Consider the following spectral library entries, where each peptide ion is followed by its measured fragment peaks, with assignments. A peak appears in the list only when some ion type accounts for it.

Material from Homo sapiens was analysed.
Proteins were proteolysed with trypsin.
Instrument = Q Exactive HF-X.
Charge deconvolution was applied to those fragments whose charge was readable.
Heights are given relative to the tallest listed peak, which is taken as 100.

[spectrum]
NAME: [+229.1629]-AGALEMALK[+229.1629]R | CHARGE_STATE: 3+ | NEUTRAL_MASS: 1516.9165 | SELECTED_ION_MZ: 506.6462
# mz;RA;Annotation
102.055;6.46;imm(E)
104.053;6.82;imm(M)
175.119;15.20;y1
230.170;24.50;intact tag
301.207;2.46;b1
358.228;3.16;b2
429.266;9.97;b3
515.351;4.95;y2-NH3
542.351;9.99;b4
628.434;4.24;y3-NH3
643.399;2.52;a5
671.392;23.54;b5
699.472;3.72;y4-NH3
802.431;4.26;b6
847.539;14.95;y5
873.472;4.35;b7
1217.724;7.59;y9
1517.925;100.00;precursor
Match confidence: almost certain, 99%

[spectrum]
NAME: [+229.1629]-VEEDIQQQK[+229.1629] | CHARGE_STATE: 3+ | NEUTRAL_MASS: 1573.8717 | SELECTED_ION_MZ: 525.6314
# mz;RA;Annotation
101.071;25.17;imm(Q)
230.170;100.00;intact tag
301.243;9.68;a1
329.238;16.78;b1
376.275;83.52;y1
458.281;16.59;b2
487.307;21.43;y2-NH3
504.336;23.86;y2
587.321;30.42;b3
632.395;13.16;y3
702.351;62.02;b4
Match confidence: almost certain, 99%

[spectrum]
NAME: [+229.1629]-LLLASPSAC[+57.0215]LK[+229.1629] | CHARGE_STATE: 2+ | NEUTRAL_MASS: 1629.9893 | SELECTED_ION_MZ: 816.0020
# mz;RA;Annotation
230.170;100.00;intact tag
315.259;15.46;a1
343.254;31.50;b1
376.276;29.66;y1
456.338;24.36;b2
489.360;8.66;y2
569.422;17.64;b3
640.460;13.55;b4
727.492;8.44;b5
904.512;9.38;y6
1062.581;11.62;y8
1175.665;5.58;y9
Match confidence: almost certain, 99%

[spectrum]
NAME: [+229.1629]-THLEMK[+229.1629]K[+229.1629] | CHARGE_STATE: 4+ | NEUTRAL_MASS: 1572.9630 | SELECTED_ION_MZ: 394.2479
# mz;RA;Annotation
102.055;11.79;imm(E)
110.071;97.70;imm(H)
230.170;100.00;intact tag
303.222;13.11;a1
331.217;38.96;b1
376.276;30.15;y1
440.282;19.60;a2
468.277;47.65;b2
733.533;7.82;y2
864.575;18.19;y3
993.618;34.09;y4
1106.703;9.78;y5
Match confidence: almost certain, 99%

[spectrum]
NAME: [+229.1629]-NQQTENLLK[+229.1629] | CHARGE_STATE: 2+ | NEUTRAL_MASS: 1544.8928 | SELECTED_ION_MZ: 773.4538
# mz;RA;Annotation
230.170;26.15;intact tag
344.212;8.39;b1
376.275;17.05;y1
444.278;2.77;a2
472.272;4.28;b2
489.360;6.25;y2
572.338;1.94;a3
600.329;5.21;b3
602.445;3.21;y3
673.382;1.54;a4
701.378;1.71;b4
716.486;4.50;y4
764.449;3.24;precursor-H2O++
830.422;5.37;b5
845.530;2.65;y5
944.463;8.81;b6
946.580;3.76;y6
1029.552;1.46;a7
1057.545;6.56;b7
1074.637;1.29;y7
1170.625;6.05;b8
1202.695;1.53;y8
1545.901;100.00;precursor
Match confidence: almost certain, 99%

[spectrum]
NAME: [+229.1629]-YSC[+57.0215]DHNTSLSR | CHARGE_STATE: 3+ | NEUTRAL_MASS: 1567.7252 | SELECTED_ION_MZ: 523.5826
# mz;RA;Annotation
110.071;100.00;imm(H)
112.087;5.89;imm(R-NH3)
136.076;7.90;imm(Y)
158.092;9.79;y1-NH3
175.119;36.52;y1
230.170;41.24;intact tag
245.124;5.78;y2-NH3
393.233;5.74;b1
462.267;8.41;y4
480.266;5.49;b2
563.315;18.20;y5
640.297;5.51;b3
660.330;7.70;y6-NH3
677.358;24.17;y6
755.323;42.48;b4
864.387;27.34;a5
892.382;8.61;b5
1006.425;8.28;b6
Match confidence: almost certain, 99%